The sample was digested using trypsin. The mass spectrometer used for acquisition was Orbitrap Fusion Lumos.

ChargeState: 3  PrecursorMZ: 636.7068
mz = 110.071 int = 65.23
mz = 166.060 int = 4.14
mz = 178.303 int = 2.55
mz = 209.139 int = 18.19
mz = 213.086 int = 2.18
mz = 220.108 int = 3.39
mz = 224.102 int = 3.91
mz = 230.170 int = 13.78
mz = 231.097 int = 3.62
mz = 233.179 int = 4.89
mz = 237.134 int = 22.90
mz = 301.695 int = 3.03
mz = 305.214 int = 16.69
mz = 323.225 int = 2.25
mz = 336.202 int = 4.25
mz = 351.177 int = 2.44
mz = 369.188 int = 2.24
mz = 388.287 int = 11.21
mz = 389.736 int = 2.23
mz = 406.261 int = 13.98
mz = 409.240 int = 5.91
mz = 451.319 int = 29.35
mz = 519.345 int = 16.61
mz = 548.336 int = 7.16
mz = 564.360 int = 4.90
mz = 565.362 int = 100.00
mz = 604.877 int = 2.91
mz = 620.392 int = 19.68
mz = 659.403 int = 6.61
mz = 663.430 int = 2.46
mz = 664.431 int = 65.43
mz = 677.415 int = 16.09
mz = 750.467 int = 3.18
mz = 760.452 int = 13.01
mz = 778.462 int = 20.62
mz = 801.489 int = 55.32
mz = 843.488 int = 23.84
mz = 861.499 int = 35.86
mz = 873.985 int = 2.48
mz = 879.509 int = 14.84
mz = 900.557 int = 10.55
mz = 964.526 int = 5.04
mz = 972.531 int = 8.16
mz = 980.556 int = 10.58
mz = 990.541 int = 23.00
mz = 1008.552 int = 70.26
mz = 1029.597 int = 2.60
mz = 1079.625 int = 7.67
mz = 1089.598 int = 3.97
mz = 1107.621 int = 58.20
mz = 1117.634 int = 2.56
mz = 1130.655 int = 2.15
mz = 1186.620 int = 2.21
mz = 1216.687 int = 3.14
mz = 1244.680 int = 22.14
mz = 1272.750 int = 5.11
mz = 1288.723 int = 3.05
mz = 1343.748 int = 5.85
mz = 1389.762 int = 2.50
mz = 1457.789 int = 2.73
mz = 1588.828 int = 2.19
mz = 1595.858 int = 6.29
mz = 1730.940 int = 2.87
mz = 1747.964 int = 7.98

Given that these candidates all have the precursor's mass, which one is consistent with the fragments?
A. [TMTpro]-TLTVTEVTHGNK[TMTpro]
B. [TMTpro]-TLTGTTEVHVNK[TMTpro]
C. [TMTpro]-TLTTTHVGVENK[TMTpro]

Which one? B, [TMTpro]-TLTGTTEVHVNK[TMTpro].

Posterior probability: 99%
Ion assignments: 110.071 (imm(H)), 209.139 (VH-CO internal), 213.086 (TE-H2O internal), 231.097 (TE internal), 237.134 (VH internal), 305.214 (whole tag), 336.202 (VHV internal), 351.177 (HVN internal), 406.261 (b1), 451.319 (y1), 519.345 (b2), 548.336 (y2-NH3), 565.362 (y2), 620.392 (b3), 659.403 (b4-H2O), 664.431 (y3), 677.415 (b4), 750.467 (a5), 760.452 (b5-H2O), 778.462 (b5), 801.489 (y4), 861.499 (b6-H2O), 879.509 (b6), 900.557 (y5), 980.556 (a7), 990.541 (b7-H2O), 1008.552 (b7), 1029.597 (y6), 1079.625 (a8), 1107.621 (b8), 1130.655 (y7), 1216.687 (a9), 1244.680 (b9), 1288.723 (y9), 1343.748 (b10), 1389.762 (y10), 1457.789 (b11)